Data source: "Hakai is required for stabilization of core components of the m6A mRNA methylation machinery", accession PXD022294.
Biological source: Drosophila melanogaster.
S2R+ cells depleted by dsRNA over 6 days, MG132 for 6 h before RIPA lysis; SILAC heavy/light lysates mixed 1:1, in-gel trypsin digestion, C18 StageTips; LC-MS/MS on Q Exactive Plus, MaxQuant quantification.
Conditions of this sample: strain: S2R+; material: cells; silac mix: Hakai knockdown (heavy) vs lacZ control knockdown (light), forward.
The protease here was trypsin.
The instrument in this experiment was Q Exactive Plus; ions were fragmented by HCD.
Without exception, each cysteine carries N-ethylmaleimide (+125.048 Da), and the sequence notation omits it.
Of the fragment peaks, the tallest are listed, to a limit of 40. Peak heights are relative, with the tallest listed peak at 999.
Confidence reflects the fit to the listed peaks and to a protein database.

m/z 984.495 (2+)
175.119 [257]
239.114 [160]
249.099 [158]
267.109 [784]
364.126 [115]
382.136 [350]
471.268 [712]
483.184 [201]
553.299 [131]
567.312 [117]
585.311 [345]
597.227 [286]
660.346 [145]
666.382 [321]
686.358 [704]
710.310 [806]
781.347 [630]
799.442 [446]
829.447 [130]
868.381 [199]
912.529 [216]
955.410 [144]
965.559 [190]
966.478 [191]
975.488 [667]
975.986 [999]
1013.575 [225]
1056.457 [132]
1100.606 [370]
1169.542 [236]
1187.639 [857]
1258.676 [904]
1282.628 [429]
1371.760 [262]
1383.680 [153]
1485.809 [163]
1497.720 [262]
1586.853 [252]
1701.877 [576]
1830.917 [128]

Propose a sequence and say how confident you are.
HEDTNLASSTLITNPAQR
Posterior probability: 99%

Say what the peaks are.
975.986 [prec-NH3^2+]; 1258.676 [y(12)]; 1187.639 [y(11)]; 710.310 [b(6)]; 267.109 [b(2)]; 471.268 [y(4)]; 686.358 [y(6)]; 975.488 [prec-H2O^2+]; 781.347 [b(7)]; 1701.877 [y(16)]; 799.442 [y(7)]; 1282.628 [b(12)]; 1100.606 [y(10)]; 382.136 [b(3)]; 585.311 [y(5)]; 597.227 [b(5)]; 1371.760 [y(13)]; 1497.720 [b(14)]; 175.119 [y(1)]; 1586.853 [y(15)]; 1169.542 [b(11)]; 1013.575 [y(9)]; 912.529 [y(8)]; 483.184 [b(4)]; 868.381 [b(8)]; 1485.809 [y(14)]; 239.114 [a(2)]; 249.099 [b(2)-H2O]; 1383.680 [b(13)]; 955.410 [b(9)]; 1056.457 [b(10)]; 1830.917 [y(17)]; 364.126 [b(3)-H2O]

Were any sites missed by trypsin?
Zero missed sites.

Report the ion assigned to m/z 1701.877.
m/z 1701.877 is y(16): the last 16 residues (DTNLASSTLITNPAQR), charge 1+.

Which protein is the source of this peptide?
Kurtz arrestin (krz, Q9V393), residues 337 to 354.